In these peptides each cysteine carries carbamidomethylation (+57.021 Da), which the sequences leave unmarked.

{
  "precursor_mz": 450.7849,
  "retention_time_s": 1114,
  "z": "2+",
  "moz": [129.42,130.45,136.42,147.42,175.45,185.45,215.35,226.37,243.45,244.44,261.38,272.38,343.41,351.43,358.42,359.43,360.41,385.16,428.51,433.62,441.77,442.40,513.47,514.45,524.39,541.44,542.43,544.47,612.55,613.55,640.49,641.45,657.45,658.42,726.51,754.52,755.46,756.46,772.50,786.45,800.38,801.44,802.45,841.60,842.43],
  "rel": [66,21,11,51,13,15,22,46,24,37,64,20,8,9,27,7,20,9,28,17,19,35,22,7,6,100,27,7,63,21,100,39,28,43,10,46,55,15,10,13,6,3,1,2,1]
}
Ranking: {"RSIALVNK": "secure, 99%"}
Modified residues: none
Molecular formula: C39H73N13O11
Theoretical neutral mass: 899.5553 Da
Precursor error: -0.0 ppm
Ions assigned: 129.42 [a1 or y1-H2O], 147.42 [y1], 226.37 [b2-H2O], 243.45 [y2-H2O], 244.44 [b2], 261.38 [y2], 343.41 [y3-NH3], 360.41 [y3], 428.51 [b4], 441.77 [precursor-H2O 2+], 513.47 [a5], 524.39 [b5-NH3], 541.44 [b5], 542.43 [b5 13C], 544.47 [y5], 640.49 [b6], 641.45 [b6 13C], 657.45 [y6], 754.52 [b7]

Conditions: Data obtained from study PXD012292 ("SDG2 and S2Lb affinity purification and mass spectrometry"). Sample: Arabidopsis thaliana. Conditions of this sample: material: seedlings; time: 10 days old. The protease here was trypsin. MS instrument: Orbitrap Fusion. Low-resolution MS/MS; allow 0.5 m/z on fragment masses.